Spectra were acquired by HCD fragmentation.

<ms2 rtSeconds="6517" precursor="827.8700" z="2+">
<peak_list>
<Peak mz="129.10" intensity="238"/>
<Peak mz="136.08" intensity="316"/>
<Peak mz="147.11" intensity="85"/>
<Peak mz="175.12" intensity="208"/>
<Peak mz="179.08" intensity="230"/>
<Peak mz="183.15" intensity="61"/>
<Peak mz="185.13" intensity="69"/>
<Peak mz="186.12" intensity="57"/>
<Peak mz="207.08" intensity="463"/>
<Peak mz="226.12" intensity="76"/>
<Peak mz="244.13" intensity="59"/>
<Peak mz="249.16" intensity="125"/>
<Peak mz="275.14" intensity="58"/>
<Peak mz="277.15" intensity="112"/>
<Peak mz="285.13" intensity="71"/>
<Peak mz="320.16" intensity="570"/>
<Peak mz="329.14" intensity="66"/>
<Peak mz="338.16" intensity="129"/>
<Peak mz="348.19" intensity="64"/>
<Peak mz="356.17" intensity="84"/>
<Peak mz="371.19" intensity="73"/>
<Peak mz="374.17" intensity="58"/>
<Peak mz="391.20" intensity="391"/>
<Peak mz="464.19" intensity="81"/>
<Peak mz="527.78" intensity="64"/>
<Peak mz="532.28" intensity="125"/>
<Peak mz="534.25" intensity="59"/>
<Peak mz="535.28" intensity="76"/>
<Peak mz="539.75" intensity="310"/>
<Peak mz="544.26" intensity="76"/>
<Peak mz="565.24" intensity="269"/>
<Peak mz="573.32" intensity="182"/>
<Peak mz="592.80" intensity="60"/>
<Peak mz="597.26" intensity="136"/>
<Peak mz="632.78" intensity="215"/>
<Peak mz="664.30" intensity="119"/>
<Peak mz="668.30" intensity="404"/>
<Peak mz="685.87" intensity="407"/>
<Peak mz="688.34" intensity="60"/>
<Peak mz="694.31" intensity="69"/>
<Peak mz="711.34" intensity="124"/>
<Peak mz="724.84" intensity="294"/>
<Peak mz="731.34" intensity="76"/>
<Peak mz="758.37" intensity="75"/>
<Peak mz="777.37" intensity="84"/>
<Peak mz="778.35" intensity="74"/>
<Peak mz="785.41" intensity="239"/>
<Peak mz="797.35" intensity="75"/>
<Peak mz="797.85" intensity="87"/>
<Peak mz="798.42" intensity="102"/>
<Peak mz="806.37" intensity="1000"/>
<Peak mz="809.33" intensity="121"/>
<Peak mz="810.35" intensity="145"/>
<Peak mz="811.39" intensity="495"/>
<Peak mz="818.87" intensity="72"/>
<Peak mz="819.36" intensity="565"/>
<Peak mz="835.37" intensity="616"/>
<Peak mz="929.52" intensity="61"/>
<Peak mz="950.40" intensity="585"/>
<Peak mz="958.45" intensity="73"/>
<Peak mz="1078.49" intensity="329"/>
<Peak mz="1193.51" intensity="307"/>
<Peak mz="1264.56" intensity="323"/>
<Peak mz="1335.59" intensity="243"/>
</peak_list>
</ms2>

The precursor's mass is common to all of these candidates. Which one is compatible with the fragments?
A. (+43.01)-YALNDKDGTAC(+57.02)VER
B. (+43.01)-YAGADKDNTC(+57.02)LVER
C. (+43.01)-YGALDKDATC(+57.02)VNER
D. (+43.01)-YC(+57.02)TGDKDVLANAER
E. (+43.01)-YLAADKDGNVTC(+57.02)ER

(+43.01)-YLAADKDGNVTC(+57.02)ER, listed as E.

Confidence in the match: probable
Fragment assignments: imm. Y (136.08) | y1 (175.12) | a1 (179.08) | LA internal (185.13) | b1 (207.08) | DK internal (244.13) | b2 (320.16) | b3 (391.20) | y3 (464.19) | y9^2 (539.75) | y4 (565.24) | y10^2 (597.26) | y11^2 (632.78) | y5 (664.30) | y12^2 (668.30) | y13^2 (724.84) | y6 (778.35) | p-H2O^2 (818.87) | p-NH3^2 (819.36) | y7 (835.37) | y8 (950.40) | y9 (1078.49) | y10 (1193.51) | y11 (1264.56) | y12 (1335.59)